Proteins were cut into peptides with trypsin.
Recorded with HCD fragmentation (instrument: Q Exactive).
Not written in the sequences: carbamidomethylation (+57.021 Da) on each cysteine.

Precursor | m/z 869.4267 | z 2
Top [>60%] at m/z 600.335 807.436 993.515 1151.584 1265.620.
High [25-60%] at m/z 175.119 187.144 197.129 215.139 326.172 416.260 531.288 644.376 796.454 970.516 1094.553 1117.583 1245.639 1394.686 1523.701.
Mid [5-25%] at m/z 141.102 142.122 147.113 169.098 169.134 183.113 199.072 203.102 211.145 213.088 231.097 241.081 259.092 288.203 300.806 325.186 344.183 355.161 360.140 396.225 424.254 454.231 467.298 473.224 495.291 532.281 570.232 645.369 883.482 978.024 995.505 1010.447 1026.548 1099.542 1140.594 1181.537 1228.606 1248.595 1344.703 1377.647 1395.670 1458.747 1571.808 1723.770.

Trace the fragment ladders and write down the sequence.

Precursor record: m/z 869.4267 | charge 2+ | neutral mass 1736.839 Da.

Starting from water plus a proton (19.018), the y series reads from the C-terminus:
y1 175.119: +156.101 = R
y2 288.203: +113.084 = L/I
y3 416.260: +128.057 = Q
y4 531.288: +115.028 = D
y5 644.376: +113.088 = L/I
y6 807.436: +163.060 = Y
y7 993.515: +186.079 = W
y8 1094.553: +101.038 = T
y9 1151.584: +57.031 = G
y10 1265.620: +114.036 = N
y12 1523.701: +258.081 = maybe E + E
Taking the last y ion from MH+ leaves 214.15 = maybe L/I + T; order not shown

b-ion ladder, read starting at the N-terminus, from a single proton (1.007):
b2 215.139: +214.132 = maybe L/I + T; order not shown
b3 344.183: +129.044 = E
b4 473.224: +129.041 = E

So far the sequence reads (214.132 Da)EENGTWYLDQLR, with masses in place of the unread parts. Any L could be I.

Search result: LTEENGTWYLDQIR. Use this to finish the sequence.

The gap of 214.132 is LT, calculated 214.132.
Total: 1736.837 Da calculated, 1736.839 Da from the precursor.

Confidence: 99%
Ions assigned:
  175.119 y(1)
  288.203 y(2)
  416.260 y(3)
  531.288 y(4)
  644.376 y(5)
  807.436 y(6)
  993.515 y(7)
  1094.553 y(8)
  1151.584 y(9)
  1265.620 y(10)
  1394.686 y(11)
  1523.701 y(12)
  215.139 b(2)
  344.183 b(3)
  473.224 b(4)
  1248.595 y(10)-17
  1377.647 y(11)-17
  197.129 b(2)-18
  326.172 b(3)-18
  570.232 b(5)-17
  187.144 a(2)
  203.102 internal-TE-28
  213.088 internal-TE-18
  231.097 internal-TE
  241.081 internal-EE-18
  259.092 internal-EE
  360.140 internal-TEE